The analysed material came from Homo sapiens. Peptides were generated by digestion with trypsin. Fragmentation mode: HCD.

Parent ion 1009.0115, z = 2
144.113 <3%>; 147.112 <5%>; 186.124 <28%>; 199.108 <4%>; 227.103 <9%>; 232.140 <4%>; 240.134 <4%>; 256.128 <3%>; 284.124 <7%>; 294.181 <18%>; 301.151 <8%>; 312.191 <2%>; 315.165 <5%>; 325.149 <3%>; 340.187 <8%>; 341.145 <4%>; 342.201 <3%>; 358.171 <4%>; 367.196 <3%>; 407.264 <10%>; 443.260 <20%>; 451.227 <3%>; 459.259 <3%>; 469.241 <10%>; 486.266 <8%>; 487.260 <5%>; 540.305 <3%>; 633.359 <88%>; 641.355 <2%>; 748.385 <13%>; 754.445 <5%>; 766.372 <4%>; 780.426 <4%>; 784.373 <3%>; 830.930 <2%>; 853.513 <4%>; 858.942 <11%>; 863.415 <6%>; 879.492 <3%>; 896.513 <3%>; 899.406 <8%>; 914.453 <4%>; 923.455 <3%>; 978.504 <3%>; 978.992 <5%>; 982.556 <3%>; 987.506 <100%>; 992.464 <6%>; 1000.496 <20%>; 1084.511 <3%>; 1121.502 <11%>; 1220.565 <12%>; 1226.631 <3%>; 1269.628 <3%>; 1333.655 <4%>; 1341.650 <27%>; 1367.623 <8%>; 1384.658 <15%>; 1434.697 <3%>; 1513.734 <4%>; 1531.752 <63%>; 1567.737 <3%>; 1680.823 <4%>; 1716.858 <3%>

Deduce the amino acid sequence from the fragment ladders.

Precursor m/z = 1009.0115, charge = 2+, neutral mass = 2016.008 Da.

y series, reading in from the C-terminus, initial value water plus a proton (19.018):
y1 147.112: +128.094 = K
y2 294.181: +147.069 = F
y3 407.264: +113.083 = L/I
y5 633.359: +226.095 = maybe E + P; order not shown
y6 748.385: +115.026 = D
y7 863.415: +115.030 = D
y8 992.464: +129.049 = E
y9 1121.502: +129.038 = E
y10 1220.565: +99.063 = V
y11 1333.655: +113.090 = L/I
y12 1434.697: +101.042 = T
y13 1531.752: +97.055 = P
y15 1716.858: +185.106 = maybe G + K; order not shown
End of the y ladder to MH+: 300.16 = a gap, not read here

From a start of one proton (1.007), the b ions read from the N-terminal end:
b? 301.151: +300.144 = a gap, not read here
b? 358.171: +57.020 = G
b? 486.266: +128.095 = K
b? 896.513: +410.247 = a gap, not read here
b? 1269.628: +373.115 = a gap, not read here
b? 1384.658: +115.030 = D

What the steps support is (300.144 Da)GKPTLVEEDD(226.095 Da)LFK; they leave the rest open. L = Leu or Ile.

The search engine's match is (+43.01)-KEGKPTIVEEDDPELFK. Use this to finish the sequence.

300.144: (+43.01)-KE, 300.143 by calculation
226.095: PE, 226.095 by calculation
The peptide's calculated mass is 2016.005 Da.

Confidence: 99%
Fragment assignments: 144.113 a1, 147.112 y1, 186.124 int(GK), 199.108 int(PT), 227.103 int(PE), 284.124 b2-17, 294.181 y2, 301.151 b2, 312.191 int(PTI), 315.165 int(EGK), 340.187 int(PEL), 341.145 b3-17, 342.201 int(IVE), 358.171 b3, 407.264 y3, 469.241 b4-17, 486.266 b4, 540.305 int(PTIVE), 633.359 y5, 748.385 y6, 766.372 y13^2, 780.426 b7-17, 858.942 y15^2, 863.415 y7, 879.492 b8-17, 896.513 b8, 914.453 y16-18^2, 923.455 y16^2, 992.464 y8, 1000.496 parent-17^2, 1121.502 y9, 1220.565 y10, 1269.628 b11, 1333.655 y11, 1367.623 b12-17, 1384.658 b12, 1434.697 y12, 1513.734 y13-18, 1531.752 y13, 1716.858 y15